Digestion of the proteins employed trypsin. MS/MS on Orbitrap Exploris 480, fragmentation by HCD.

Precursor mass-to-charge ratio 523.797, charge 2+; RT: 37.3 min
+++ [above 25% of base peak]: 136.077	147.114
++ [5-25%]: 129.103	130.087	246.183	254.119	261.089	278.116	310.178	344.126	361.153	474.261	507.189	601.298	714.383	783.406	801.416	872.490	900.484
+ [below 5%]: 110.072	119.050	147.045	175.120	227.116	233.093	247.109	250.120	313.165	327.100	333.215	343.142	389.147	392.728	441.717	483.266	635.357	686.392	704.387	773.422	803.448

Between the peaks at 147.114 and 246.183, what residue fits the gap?
Peak-to-peak difference 99.069; matches valine (V), residue mass 99.068.

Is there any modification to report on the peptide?
No modification to report.

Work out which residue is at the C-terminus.
Lysine (K).

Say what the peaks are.
147.114,y_1 +K
246.183,y_2 +V
333.215,y_3 +S
704.387,y_6 +EEL
601.298,b_5
714.383,b_6 +L
801.416,b_7 +S
900.484,b_8 +V
129.103,y_1-H2O
130.087,y_1-NH3
227.116,b_2-NH3
783.406,b_7-H2O
686.392,a_6
773.422,a_7
872.490,a_8

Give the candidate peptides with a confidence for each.
SRVEELSVK
Conf.: very strong, 99%
Close rivals: none close

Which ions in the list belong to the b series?
b5, b6, b7 and b8.

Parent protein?
Counting factor associated protein D (A0A8R2HQW9), residues 343 to 351 (other genes whose proteins hold it: 1).